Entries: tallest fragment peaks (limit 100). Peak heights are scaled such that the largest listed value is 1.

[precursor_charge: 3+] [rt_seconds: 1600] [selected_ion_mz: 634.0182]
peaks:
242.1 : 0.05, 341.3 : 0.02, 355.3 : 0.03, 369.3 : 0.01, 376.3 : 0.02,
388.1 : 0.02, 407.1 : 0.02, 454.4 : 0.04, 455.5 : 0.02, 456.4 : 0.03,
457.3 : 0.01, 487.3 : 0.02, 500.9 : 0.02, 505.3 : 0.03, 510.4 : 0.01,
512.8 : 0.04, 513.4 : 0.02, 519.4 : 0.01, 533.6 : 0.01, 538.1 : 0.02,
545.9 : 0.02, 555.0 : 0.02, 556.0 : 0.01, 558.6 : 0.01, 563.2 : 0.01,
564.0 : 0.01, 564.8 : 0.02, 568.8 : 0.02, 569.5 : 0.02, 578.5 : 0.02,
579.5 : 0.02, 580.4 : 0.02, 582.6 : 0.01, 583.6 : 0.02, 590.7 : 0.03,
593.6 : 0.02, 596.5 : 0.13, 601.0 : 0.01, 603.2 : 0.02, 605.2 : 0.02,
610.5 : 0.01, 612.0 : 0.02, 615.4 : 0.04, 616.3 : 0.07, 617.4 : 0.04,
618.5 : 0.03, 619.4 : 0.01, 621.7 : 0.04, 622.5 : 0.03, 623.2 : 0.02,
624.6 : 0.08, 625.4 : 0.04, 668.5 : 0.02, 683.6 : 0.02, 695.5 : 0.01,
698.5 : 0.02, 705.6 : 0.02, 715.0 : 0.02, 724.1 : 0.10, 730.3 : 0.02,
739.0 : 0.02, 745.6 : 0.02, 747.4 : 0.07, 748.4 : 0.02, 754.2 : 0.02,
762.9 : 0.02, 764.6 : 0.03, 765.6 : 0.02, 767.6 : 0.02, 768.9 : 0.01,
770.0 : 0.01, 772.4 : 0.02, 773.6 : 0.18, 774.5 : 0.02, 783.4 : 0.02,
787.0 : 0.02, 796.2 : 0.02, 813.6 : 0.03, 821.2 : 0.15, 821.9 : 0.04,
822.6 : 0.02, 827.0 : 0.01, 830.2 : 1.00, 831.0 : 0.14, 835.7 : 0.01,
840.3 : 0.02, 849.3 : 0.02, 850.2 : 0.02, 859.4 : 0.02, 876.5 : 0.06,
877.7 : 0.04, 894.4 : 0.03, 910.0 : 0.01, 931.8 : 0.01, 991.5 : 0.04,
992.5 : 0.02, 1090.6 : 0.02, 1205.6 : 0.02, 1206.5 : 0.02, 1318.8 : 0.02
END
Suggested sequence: LKIVKIDVDENQETAGK
Confidence: firm, 99%
Modifications: none
Calculated monoisotopic mass: 1899.0313 Da
Precursor error: +0.8 ppm
Intensity explained: 58%
Bond coverage: 13 of 16
Precursor neutral mass: 1899.033 Da
Order taken from the database: N11-Q12, A15-K17
Peak identities:
- b2, 242.1
- b3, 355.3
- y4, 376.3
- b4, 454.4
- y5, 505.3
- b9²⁺, 512.8
- y10²⁺, 545.9
- y16³⁺, 596.5
- y11²⁺, 603.2
- y6-H2O, 615.4
- y6-NH3, 616.3
- y6-NH3 isotope, 617.4
- b12²⁺, 698.5
- y13²⁺, 724.1
- y7-NH3, 730.3
- y7, 747.4
- y7 isotope, 748.4
- b13²⁺, 762.9
- y14²⁺, 773.6
- b14²⁺, 813.6
- y15-H2O²⁺, 821.2
- y15²⁺, 830.2
- y8, 876.5
- y9, 991.5
- y9 isotope, 992.5
- y12, 1318.8

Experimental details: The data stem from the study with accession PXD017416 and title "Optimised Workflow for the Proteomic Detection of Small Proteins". Derived from Bacillus subtilis subsp. subtilis str. 168. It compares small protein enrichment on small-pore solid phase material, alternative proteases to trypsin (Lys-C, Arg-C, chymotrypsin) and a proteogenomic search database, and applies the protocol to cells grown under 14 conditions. Recorded for this sample: strain: 168 trp+; material: cells (intracellular proteins); extract: Arg-C digest; method: LTQ Orbitrap Elite, CID. Peptides were produced with trypsin as the protease. Fragmentation type: CID. Expect fragment mass errors of up to 0.5 m/z.